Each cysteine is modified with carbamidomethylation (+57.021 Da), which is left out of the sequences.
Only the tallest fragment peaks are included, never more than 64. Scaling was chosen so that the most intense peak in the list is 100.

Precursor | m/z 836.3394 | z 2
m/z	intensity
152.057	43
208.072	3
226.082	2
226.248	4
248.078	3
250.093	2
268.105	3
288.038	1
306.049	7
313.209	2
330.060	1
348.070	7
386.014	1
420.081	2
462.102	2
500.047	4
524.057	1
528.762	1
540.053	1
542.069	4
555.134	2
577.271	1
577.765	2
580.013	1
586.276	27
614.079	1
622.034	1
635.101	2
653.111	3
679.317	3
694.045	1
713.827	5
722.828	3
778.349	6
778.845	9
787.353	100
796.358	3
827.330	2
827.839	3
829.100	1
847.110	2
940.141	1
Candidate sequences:
  RREEQQQTDWS(+79.97)E: 0.90
Chemical formula: C64H99N22O29P; Theoretical neutral mass: 1670.6686 Da; Intensity explained: 53%; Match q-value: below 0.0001; Observed mass: 1670.664 Da; Residues the ladder does not order: E3-T8, S11-E12
Peak assignments:
m/z 313.209: b_2
m/z 528.762: b_8²⁺
m/z 586.276: b_9²⁺
m/z 679.317: b_10²⁺
m/z 577.271: b_9-H2O²⁺
m/z 577.765: b_9-NH3²⁺
m/z 713.827: b_11-H3PO4²⁺
m/z 787.353: precursor-H3PO4²⁺
m/z 827.330: precursor-H2O²⁺
m/z 827.839: precursor-NH3²⁺

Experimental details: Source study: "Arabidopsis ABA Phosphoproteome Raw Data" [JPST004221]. Source organism: Arabidopsis thaliana. The sample: strain: Col-0; genotype: wild type; material: shoot; treatment: abscisic acid (ABA); dose: 50 µM; time: 90 min; extract: phosphopeptide enrichment (HAMMOC). The peptides result from digestion with trypsin. For these measurements the instrument was Q Exactive and fragmentation was done by HCD.